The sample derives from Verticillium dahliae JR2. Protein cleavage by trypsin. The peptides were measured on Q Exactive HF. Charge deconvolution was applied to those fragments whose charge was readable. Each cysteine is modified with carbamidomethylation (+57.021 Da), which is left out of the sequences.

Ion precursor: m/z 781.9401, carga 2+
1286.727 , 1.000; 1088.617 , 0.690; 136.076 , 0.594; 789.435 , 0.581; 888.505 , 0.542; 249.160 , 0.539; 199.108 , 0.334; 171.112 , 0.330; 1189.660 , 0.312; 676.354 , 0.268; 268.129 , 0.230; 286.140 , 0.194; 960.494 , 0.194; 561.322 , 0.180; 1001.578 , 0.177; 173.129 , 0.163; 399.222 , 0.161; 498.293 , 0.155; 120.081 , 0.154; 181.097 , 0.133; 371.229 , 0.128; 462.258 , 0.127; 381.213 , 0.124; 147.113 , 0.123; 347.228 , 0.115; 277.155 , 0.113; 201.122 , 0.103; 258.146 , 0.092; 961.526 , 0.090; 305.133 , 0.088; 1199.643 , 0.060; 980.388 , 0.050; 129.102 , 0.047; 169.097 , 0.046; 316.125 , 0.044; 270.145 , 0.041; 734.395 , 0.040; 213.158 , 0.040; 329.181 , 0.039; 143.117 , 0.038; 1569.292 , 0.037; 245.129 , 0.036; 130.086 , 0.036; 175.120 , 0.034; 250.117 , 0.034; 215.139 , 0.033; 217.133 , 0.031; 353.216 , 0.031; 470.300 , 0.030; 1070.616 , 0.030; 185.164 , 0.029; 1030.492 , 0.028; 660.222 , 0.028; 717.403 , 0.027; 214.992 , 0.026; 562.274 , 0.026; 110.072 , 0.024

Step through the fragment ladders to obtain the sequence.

Precursor: m/z 781.9401; charge: 2+; neutral mass: 1561.866 Da.

y ladder as read from the C-terminus, with water plus a proton (19.018) as the base:
y1 147.113: +128.095 = K
y3 347.228: +200.115 = a mass that would fit L/I + S, or T + V
y4 462.258: +115.030 = D
y5 561.322: +99.064 = V
y6 676.354: +115.032 = D
y7 789.435: +113.081 = L/I
y8 888.505: +99.070 = V
y9 1001.578: +113.073 = L/I
y10 1088.617: +87.039 = S
y11 1189.660: +101.043 = T
y12 1286.727: +97.067 = P
MH+ minus the last y ion: 276.15 = a mass that would fit L/I + Y

Reading, N- to C-terminus: [gap 276.15]PTSLVLDVD[gap 200.115]K (unresolved stretches are given as masses). Leu and Ile weigh the same, so both are written L.

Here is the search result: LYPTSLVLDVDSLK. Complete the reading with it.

276.15 = LY (calculated 276.147)
200.115 = SL (calculated 200.116)
Total: 1561.860 Da calculated, 1561.866 Da from the precursor.

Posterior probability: 0.99
What each peak is: 129.102 -> y1-H2O; 130.086 -> y1-NH3; 136.076 -> imm Y; 147.113 -> y1; 171.112 -> internal-PT-CO; 173.129 -> internal-SL-CO; 181.097 -> internal-PT-H2O; 185.164 -> internal-LV-CO; 199.108 -> internal-PT; 201.122 -> internal-SL; 213.158 -> internal-LV; 249.160 -> a2; 268.129 -> internal-PTS-H2O; 277.155 -> b2; 286.140 -> internal-PTS; 347.228 -> y3; 399.222 -> internal-PTSL; 462.258 -> y4; 498.293 -> internal-PTSLV; 561.322 -> y5; 676.354 -> y6; 789.435 -> y7; 888.505 -> y8; 1001.578 -> y9; 1070.616 -> y10-H2O; 1088.617 -> y10; 1189.660 -> y11; 1286.727 -> y12